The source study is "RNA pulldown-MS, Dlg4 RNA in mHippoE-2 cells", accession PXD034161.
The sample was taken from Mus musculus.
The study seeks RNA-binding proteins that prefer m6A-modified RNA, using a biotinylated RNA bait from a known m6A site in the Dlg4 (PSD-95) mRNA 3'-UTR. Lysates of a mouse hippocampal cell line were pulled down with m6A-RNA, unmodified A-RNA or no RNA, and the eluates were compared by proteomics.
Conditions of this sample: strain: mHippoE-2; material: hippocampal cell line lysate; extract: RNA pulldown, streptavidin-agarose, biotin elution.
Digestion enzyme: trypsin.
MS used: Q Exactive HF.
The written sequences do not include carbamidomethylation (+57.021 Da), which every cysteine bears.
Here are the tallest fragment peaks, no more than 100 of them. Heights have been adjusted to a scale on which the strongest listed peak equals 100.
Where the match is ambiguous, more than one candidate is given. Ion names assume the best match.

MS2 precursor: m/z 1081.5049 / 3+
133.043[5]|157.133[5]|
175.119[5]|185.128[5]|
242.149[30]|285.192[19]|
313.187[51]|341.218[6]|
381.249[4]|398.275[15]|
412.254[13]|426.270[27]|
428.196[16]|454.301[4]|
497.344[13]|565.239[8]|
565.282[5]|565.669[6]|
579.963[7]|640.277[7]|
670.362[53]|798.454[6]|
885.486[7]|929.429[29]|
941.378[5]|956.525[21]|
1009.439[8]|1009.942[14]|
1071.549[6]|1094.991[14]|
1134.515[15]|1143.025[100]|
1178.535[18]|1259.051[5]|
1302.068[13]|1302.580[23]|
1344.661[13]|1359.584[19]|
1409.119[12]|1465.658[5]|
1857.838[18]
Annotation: 133.043 is imm(C(cam)); 157.133 is a2; 175.119 is y1; 185.128 is b2; 242.149 is b3; 285.192 is a4; 313.187 is b4; 341.218 is int GALV; 398.275 is a5; 412.254 is int SKPV; 426.270 is b5; 428.196 is int PGLC; 640.277 is int PGLCPD; 670.362 is y6; 798.454 is y7; 885.486 is y8; 929.429 is y16 2+; 956.525 is y9; 1009.439 is y17 2+; 1009.942 is y17 2+ iso1; 1071.549 is y10; 1134.515 is y20-NH3 2+; 1143.025 is y20 2+; 1178.535 is y21 2+; 1302.068 is y23 2+; 1302.580 is y23 2+ iso1; 1344.661 is y12; 1359.584 is y24 2+; 1409.119 is y25 2+; 1465.658 is y26 2+; 1857.838 is y16
Best candidate: ALGALVDSCAPGLCPDWDSWDASKPVNNAR [high]
Modifications: only the fixed ones; Theoretical neutral mass: 3241.4921 Da; Error: +0.2 ppm; Taxon: Mus musculus; Observed mass: 3241.493 Da; Order not shown by the fragments: A1-L2, S8-C9, P11-L13, P15-D18, S19-W20, P25-A29